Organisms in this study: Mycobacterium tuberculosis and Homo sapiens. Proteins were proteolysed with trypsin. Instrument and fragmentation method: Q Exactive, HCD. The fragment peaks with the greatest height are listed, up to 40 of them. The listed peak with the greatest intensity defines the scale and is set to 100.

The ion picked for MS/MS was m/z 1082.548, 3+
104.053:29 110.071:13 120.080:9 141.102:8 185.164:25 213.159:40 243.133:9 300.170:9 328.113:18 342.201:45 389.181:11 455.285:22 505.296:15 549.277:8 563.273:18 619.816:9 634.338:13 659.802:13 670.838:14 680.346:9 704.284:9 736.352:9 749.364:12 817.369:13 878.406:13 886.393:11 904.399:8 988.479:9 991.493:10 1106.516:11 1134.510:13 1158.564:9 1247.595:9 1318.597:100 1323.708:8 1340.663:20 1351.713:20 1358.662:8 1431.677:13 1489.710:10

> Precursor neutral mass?
That works out to 3244.622 Da: (m/z − 1.00728) × 3.

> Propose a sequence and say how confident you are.
1) VLELPYQGEELSMVILLPDDIEDESTGLK | almost certain

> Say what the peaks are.
y12 1318.597
b3 342.201
b2 213.159
immonium M 104.053
a2 185.164
b4 455.285
b12-18 1340.663
PDD internal 328.113
y5 505.296
y12^2 659.802
y8 878.406
y6 634.338
y13 1431.677
y7 749.364
y10 1106.516
PYQ internal 389.181
b13 1489.710
y9 991.493
b10 1158.564
PYQGEE internal 704.284
LE internal 243.133

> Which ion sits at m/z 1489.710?
mz=1489.710; ion=b13; description=the first 13 residues (VLELPYQGEELSM), charge 1+